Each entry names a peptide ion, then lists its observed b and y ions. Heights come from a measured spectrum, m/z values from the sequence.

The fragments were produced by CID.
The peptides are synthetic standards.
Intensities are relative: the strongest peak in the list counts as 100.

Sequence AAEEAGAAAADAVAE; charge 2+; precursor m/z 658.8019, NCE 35
219.098	28	y2
272.124	3	b3
318.166	4	y3
389.203	5	y4
401.167	11	b4
472.204	16	b5
504.230	22	y5
529.225	7	b6
575.267	49	y6
600.262	61	b7
646.304	62	y7
671.299	50	b8
717.341	69	y8
742.337	60	b9
788.378	7	y9
813.374	37	b10
845.400	28	y10
916.437	21	y11
928.401	10	b11
999.438	17	b12
1045.480	7	y12
1098.506	100	b13
1169.543	36	b14

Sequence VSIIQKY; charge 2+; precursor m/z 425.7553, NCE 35
182.081	50	y1
187.108	34	b2
276.163	1	y4²⁺
300.192	11	b3
310.176	15	y2
332.705	29	y5²⁺
335.218	8	b6²⁺
376.221	3	y6²⁺
413.276	18	b4
438.235	29	y3
541.334	12	b5
551.319	86	y4
664.403	100	y5
669.429	31	b6
751.435	29	y6

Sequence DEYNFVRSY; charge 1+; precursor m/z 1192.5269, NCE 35
408.140	2	b3
425.214	2	y3
522.183	1	b4
524.283	1	y4
669.251	7	b5
671.351	2	y5
768.320	4	b6
785.394	4	y6
924.421	13	b7
948.457	47	y7
1011.453	6	b8
1077.500	100	y8

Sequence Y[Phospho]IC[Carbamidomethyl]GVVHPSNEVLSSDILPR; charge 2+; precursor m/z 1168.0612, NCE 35
385.256	4	y3
498.340	23	y4
517.152	3	b3
564.817	1	y10²⁺
574.173	3	b4
613.367	5	y5
673.242	13	b5
700.399	4	y6
772.310	9	b6
782.410	8	y14²⁺
787.431	14	y7
818.365	1	b14²⁺
831.944	3	y15²⁺
881.478	12	y16²⁺
900.515	12	y8
909.369	50	b7
909.989	27	y17²⁺
990.004	8	y18²⁺
999.583	7	y9
1006.422	2	b8
1032.479	3	b18²⁺
1081.005	1	b19²⁺
1093.454	3	b9
1128.626	23	y10
1207.497	4	b10
1242.669	5	y11
1329.701	6	y12
1336.539	6	b11
1426.754	100	y13
1435.608	7	b12
1548.692	7	b13
1563.812	23	y14
1662.881	9	y15
1818.971	1	y17
1837.783	12	b16
1950.867	5	b17

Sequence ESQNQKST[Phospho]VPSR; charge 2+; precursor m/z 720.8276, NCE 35
359.204	100	y3
458.272	46	y4
459.183	7	b4
541.729	7	b9²⁺
548.761	1	y9²⁺
587.242	6	b5
612.790	2	y10²⁺
633.772	2	b11²⁺
639.286	7	y5
656.306	20	y11²⁺
726.318	1	y6
802.369	3	b7
854.413	7	y7
983.383	4	b8
1082.451	18	b9
1096.515	3	y9

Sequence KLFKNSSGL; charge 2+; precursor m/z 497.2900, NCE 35
189.123	8	y2
242.186	11	b2
276.155	8	y3
363.187	4	y4
376.701	6	y7²⁺
389.255	13	b3
403.232	4	b7²⁺
431.743	9	b8²⁺
433.243	6	y8²⁺
477.230	11	y5
517.350	9	b4
605.325	19	y6
631.393	4	b5
718.425	4	b6
752.394	100	y7
805.457	8	b7
862.478	4	b8
865.478	89	y8

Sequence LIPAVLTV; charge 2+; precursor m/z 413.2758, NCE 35
219.134	34	y2
227.175	61	b2
324.228	7	b3
332.218	68	y3
395.265	68	b4
431.286	7	y4
494.334	100	b5
599.376	68	y6
607.418	64	b6
708.465	52	b7
712.460	2	y7

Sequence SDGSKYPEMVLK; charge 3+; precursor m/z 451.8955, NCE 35
203.066	13	b2
245.657	2	y4²⁺
260.197	2	y2
347.120	1	b4
359.265	23	y3
432.690	3	b8²⁺
440.236	15	y7²⁺
475.215	1	b5
490.306	8	y4
504.283	4	y8²⁺
547.745	5	b10²⁺
576.310	100	y10²⁺
619.348	3	y5
633.824	9	y11²⁺
638.278	2	b6
716.401	7	y6
879.464	1	y7